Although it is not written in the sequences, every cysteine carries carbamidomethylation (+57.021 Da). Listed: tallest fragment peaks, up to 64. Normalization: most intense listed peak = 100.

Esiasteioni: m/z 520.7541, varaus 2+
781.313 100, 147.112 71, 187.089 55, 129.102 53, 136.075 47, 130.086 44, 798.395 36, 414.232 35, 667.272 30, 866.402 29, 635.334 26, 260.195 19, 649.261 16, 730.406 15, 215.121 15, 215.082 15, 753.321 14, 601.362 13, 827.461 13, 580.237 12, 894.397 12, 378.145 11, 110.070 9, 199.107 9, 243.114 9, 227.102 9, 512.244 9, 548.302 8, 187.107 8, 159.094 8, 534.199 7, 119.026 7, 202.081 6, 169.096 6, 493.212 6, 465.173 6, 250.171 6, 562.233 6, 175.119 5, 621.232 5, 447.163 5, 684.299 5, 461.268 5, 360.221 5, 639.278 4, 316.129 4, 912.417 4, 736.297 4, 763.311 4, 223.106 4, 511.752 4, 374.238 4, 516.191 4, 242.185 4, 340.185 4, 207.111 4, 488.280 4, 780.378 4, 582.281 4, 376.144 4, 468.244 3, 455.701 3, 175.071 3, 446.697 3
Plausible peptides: unidentified
Precursor neutral mass: 1039.494 Da

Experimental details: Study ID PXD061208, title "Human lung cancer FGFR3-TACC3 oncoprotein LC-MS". The sample comes from Homo sapiens. Recorded for this sample: strain: A549; material: cell lysate immunoprecipitate; genotype: FGFR3 overexpression; extract: anti-FLAG immunoprecipitation. The proteins had been digested by trypsin. Which instrument and fragmentation? Orbitrap Exploris 480 and HCD.